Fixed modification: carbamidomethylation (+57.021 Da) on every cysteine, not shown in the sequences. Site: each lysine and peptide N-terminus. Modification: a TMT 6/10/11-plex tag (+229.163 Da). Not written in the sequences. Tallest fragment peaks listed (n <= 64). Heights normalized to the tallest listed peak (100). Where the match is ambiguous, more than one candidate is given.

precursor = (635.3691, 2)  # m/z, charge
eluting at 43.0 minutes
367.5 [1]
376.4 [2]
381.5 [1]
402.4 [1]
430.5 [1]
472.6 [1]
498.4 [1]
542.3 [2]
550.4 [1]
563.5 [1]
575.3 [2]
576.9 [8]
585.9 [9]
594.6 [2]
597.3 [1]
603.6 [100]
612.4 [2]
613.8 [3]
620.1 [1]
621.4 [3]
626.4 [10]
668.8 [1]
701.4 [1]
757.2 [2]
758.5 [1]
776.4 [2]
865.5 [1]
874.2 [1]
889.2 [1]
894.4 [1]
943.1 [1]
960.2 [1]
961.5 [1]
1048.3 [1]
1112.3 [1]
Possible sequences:
#1 SIM[Oxidation]SMVK (prob. 0.80)
#2 SIMSM[Oxidation]VK (prob. 0.10)
The site of the modification is ambiguous.
Protein: Protein O-GlcNAcase (OGA, O60502); Position in protein: 649-655; Protein's organism: Homo sapiens
Peak annotations (top candidate): 376.4 y1+, 626.4 precursor-H2O++

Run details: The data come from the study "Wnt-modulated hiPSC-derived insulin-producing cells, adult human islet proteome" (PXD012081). This sample is of Homo sapiens origin. Recorded for this sample: run type: fraction series; material: hiPSC-derived pancreatic endocrine cells and adult pancreatic islets (mixed in TMT pool); extract: basic pH reversed-phase peptide fraction. enzyme=trypsin. Mass spectrometer Orbitrap Fusion, fragmentation CID. MS2 resolution: low (0.5 m/z tolerance).